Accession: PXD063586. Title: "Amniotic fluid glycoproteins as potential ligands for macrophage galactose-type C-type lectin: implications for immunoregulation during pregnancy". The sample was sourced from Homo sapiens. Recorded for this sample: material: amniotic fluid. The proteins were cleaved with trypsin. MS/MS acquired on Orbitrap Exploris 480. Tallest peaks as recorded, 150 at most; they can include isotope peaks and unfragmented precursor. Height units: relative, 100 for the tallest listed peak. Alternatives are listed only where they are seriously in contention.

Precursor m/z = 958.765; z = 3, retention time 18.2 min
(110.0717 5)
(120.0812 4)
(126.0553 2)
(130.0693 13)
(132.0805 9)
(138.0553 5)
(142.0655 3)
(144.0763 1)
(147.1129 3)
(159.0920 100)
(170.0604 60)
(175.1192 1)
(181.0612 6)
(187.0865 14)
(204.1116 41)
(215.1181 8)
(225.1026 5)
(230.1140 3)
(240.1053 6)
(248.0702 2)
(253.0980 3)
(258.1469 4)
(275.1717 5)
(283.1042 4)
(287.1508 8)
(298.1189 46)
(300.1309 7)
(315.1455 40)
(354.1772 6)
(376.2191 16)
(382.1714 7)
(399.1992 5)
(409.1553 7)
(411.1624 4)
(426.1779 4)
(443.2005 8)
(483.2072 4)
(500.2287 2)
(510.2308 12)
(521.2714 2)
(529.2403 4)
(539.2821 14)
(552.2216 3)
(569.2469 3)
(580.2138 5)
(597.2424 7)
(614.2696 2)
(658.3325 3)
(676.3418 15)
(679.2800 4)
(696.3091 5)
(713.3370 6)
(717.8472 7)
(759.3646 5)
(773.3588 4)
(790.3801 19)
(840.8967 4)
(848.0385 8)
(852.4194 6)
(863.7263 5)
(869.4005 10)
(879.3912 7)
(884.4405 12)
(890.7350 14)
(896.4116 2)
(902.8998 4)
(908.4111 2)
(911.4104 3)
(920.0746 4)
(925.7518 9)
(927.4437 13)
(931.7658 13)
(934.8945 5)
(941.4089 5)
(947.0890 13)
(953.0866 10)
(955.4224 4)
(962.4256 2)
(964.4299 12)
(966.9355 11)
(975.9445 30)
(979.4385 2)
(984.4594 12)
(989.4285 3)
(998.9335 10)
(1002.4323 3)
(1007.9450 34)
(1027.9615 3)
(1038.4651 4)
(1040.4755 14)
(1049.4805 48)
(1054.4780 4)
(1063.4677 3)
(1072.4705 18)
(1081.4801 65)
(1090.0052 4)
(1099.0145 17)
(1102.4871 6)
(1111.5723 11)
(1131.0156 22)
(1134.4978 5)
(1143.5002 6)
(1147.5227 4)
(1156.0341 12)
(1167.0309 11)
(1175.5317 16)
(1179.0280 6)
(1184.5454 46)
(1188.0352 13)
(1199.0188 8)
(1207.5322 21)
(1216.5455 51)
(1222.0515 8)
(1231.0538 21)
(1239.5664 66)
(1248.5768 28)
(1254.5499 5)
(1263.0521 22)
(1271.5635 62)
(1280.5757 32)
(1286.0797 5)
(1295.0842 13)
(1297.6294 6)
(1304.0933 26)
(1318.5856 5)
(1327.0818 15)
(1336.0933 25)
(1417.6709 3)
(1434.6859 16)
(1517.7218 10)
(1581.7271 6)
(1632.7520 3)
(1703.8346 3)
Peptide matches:
1. WQQGNVFSC(cam)SVM(ox)HE(cam)ALHNHYTQK | 0.65
2. WQQGNVFSC(cam)SVM(ox)HEALH(cam)NHYTQK | 0.10
3. WQQGNVFSC(cam)SVM(ox)H(cam)EALHNHYTQK | 0.10
The fragments leave the site open.
Peaks accounted for for the first candidate: [(159.0920, "W immonium"), (1081.4801, "y17^2+"), (1271.5635, "y21-H2O^2+"), (1216.5455, "y20^2+"), (1049.4805, "y17-CH4SO^2+"), (298.1189, "b2-NH3"), (1184.5454, "y20-CH4SO^2+"), (315.1455, "b2"), (1007.9450, "y16^2+"), (1280.5757, "y21^2+"), (975.9445, "y16-CH4SO^2+"), (1248.5768, "y21-CH4SO^2+"), (1336.0933, "y22-NH3^2+"), (1131.0156, "y18^2+"), (1207.5322, "y20-H2O^2+"), (790.3801, "y6"), (1072.4705, "y17-H2O^2+"), (1099.0145, "y18-CH4SO^2+"), (376.2191, "y3"), (1434.6859, "y11"), (676.3418, "y5"), (539.2821, "y4"), (1188.0352, "y19^2+"), (927.4437, "y7"), (1156.0341, "y19-CH4SO^2+"), (964.4299, "y15^2+"), (1111.5723, "y9"), (1517.7218, "y12-CH4SO"), (953.0866, "parent-NH3^3+"), (998.9335, "y16-H2O^2+"), (443.2005, "b3"), (287.1508, "a2"), (717.8472, "y11^2+"), (597.2424, "b5-NH3"), (300.1309, "internal QGN"), (1179.0280, "y19-H2O^2+"), (1297.6294, "y10"), (713.3370, "b6"), (1581.7271, "y12"), (110.0717, "H immonium"), (696.3091, "b6-NH3"), (399.1992, "internal QGNV"), (275.1717, "y2"), (773.3588, "y6-NH3"), (955.4224, "y15-H2O^2+"), (426.1779, "b3-NH3"), (258.1469, "y2-NH3"), (120.0812, "F immonium"), (840.8967, "y13^2+"), (147.1129, "y1"), (1417.6709, "y11-NH3"), (230.1140, "internal TQ"), (1703.8346, "y14-CH4SO"), (658.3325, "y5-H2O"), (500.2287, "b4"), (521.2714, "y4-H2O"), (614.2696, "b5"), (248.0702, "internal SC(cam)")]